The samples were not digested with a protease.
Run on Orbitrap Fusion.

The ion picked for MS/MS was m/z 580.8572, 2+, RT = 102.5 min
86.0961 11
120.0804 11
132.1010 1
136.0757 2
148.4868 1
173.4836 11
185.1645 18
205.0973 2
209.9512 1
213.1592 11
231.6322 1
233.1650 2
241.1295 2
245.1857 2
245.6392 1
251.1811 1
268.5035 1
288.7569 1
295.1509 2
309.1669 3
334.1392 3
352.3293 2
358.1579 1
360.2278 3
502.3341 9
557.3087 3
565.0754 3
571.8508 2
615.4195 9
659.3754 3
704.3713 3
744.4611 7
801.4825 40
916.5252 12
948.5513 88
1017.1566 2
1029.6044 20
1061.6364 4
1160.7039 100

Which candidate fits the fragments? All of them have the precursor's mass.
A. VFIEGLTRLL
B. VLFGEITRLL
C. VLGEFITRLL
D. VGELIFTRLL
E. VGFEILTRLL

Candidate B. Totals of matched b and y ions: 10 for A, 13 for B, 10 for C, 7 for D and 8 for E.

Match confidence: 0.99
Matched peaks: {"imm. L/I": 86.0961, "imm. F": 120.0804, "y1": 132.1010, "a2": 185.1645, "internal-FG": 205.0973, "b2": 213.1592, "y2": 245.1857, "internal-FGE": 334.1392, "b3": 360.2278, "y4": 502.3341, "p-H2O 2+": 571.8508, "y5": 615.4195, "b6": 659.3754, "y6": 744.4611, "y7": 801.4825, "b8": 916.5252, "y8": 948.5513, "b9": 1029.6044, "y9": 1061.6364, "p": 1160.7039}